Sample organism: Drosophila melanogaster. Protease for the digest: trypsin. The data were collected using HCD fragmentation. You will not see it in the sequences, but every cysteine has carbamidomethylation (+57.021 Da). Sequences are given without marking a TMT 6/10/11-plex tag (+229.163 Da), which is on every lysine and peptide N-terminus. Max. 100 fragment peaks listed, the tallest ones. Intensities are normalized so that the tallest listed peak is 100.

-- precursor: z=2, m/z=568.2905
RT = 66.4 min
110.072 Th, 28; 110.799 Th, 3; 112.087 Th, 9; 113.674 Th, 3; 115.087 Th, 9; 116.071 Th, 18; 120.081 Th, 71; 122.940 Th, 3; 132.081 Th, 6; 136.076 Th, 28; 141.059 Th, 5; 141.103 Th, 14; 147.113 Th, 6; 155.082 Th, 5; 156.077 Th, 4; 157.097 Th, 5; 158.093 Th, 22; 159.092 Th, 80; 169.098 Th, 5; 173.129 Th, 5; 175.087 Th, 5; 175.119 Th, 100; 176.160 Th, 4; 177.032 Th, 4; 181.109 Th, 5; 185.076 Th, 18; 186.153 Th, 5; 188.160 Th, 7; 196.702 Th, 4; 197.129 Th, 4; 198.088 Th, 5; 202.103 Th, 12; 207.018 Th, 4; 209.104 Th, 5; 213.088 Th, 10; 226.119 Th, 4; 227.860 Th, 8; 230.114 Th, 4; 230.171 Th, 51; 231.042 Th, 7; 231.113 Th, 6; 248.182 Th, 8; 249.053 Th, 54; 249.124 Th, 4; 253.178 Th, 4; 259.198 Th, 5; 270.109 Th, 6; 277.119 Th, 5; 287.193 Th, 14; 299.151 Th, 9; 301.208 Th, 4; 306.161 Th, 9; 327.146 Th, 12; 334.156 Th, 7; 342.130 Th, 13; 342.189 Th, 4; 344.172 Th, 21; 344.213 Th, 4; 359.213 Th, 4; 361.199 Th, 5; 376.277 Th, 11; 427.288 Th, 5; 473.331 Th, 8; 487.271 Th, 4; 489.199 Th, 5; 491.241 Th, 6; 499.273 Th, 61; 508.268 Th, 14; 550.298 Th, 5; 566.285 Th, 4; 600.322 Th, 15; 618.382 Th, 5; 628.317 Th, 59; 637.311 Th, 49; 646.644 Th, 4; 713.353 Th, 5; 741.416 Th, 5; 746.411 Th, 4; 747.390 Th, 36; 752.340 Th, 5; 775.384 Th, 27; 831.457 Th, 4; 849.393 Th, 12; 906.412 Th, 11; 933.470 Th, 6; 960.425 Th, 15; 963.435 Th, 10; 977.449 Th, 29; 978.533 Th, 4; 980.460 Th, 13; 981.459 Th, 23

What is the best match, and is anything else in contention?
GPDEFWR (firm, 99%)

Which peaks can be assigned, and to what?
112.09 = imm(R-NH3), 120.08 = imm(F), 158.09 = y1-NH3+, 159.09 = imm(W), 175.12 = y1+, 213.09 = PD internal, 230.17 = intact tag, 249.12 = EF-CO internal, 259.20 = a1+, 277.12 = EF internal, 287.19 = b1+, 306.16 = FW-CO internal, 334.16 = FW internal, 342.13 = PDE internal, 344.17 = y2-NH3+, 361.20 = y2+, 489.20 = PDEF internal, 491.24 = y3-NH3+, 499.27 = b3+, 508.27 = y3+, 600.32 = a4+, 628.32 = b4+, 637.31 = y4+, 747.39 = a5+, 752.34 = y5+, 775.38 = b5+, 849.39 = y6+

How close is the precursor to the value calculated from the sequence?
Against the calculated m/z of 568.2903, the error is +0.3 ppm.